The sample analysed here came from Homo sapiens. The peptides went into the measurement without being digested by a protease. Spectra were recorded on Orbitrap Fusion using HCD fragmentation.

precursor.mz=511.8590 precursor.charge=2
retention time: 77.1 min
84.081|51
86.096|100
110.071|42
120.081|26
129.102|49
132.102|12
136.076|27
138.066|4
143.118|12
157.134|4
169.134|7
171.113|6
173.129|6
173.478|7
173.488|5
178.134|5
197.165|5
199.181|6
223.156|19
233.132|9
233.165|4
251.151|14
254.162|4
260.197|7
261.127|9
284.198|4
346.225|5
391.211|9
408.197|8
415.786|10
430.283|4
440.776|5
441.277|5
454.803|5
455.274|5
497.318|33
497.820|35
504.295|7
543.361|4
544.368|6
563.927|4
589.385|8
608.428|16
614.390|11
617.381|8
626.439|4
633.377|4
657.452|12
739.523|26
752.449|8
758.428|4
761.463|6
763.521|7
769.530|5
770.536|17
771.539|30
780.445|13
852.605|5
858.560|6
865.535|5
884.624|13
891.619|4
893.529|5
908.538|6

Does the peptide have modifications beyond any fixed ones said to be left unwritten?
Negative.

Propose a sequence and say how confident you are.
GLIPRLIKI
Probability correct: 0.85
Other candidates: another sequence or form, probability 0.15

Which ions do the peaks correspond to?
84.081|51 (Imm-K-NH3)
86.096|100 (Imm-L/I)
110.071|42 (?)
120.081|26 (?)
129.102|49 (?)
132.102|12 (y1)
136.076|27 (?)
138.066|4 (?)
143.118|12 (a2)
157.134|4 (?)
169.134|7 (?)
171.113|6 (b2)
173.129|6 (?)
173.478|7 (?)
173.488|5 (?)
178.134|5 (?)
197.165|5 (?)
199.181|6 (?)
223.156|19 (?)
233.132|9 (?)
233.165|4 (?)
251.151|14 (?)
254.162|4 (?)
260.197|7 (y2)
261.127|9 (?)
284.198|4 (b3)
346.225|5 (?)
391.211|9 (?)
408.197|8 (?)
415.786|10 (?)
430.283|4 (?)
440.776|5 (?)
441.277|5 (?)
454.803|5 (?)
455.274|5 (?)
497.318|33 (?)
497.820|35 (?)
504.295|7 (?)
543.361|4 (?)
544.368|6 (?)
563.927|4 (?)
589.385|8 (?)
608.428|16 (int. PRLIK)
614.390|11 (?)
617.381|8 (?)
626.439|4 (?)
633.377|4 (?)
657.452|12 (?)
739.523|26 (y6)
752.449|8 (?)
758.428|4 (?)
761.463|6 (?)
763.521|7 (b7)
769.530|5 (?)
770.536|17 (?)
771.539|30 (?)
780.445|13 (?)
852.605|5 (y7)
858.560|6 (?)
865.535|5 (?)
884.624|13 (?)
891.619|4 (b8)
893.529|5 (?)
908.538|6 (?)

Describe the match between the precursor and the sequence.
+2.2 ppm, based on a calculated m/z of 511.8579.

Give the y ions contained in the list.
y1, y2, y6 and y7.

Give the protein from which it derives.
Mitochondrial glutathione transporter SLC25A40 (SLC25A40, Q8TBP6), residues 302 to 310.

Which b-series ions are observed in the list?
b2, b3, b7 and b8.